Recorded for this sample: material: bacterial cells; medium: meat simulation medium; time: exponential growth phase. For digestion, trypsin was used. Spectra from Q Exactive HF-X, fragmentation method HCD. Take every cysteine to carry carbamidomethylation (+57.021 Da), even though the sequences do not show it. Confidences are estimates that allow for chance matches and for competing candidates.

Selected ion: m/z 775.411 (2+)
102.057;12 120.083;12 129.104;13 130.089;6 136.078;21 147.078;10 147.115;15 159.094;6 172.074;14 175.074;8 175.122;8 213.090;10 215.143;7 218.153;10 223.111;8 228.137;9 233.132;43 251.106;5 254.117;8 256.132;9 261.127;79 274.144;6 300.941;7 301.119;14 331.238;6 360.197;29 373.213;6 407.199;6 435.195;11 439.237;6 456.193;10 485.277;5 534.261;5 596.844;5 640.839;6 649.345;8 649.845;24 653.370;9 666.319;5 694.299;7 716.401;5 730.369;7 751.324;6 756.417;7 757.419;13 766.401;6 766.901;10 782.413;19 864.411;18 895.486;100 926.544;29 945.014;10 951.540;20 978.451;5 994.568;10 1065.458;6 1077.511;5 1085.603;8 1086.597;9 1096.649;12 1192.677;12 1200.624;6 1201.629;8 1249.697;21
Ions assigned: 175.122: y1, 439.237: y3, 653.370: y5, 782.413: y6, 994.568: y8, 1192.677: y10, 596.844: y10++, 1249.697: y11, 172.074: b2, 301.119: b3, 766.401: p-H2O++, 766.901: p-NH3++, 256.132: internal GPT, 102.057: imm. E, 136.078: imm. Y
Leading candidate: NGEGPTVIETLTYR
Confidence: 99%
Modified residues: none | Formula: C67H108N18O24 | Calculated monoisotopic mass: 1548.7784 Da | Backbone bonds with an ion: 8 of 13 | Species: Brochothrix thermosphacta | Observed mass: 1548.807 Da | Residues whose order the peaks leave open: N1-G2, P5-T6, V7-I8, T10-L11, T12-Y13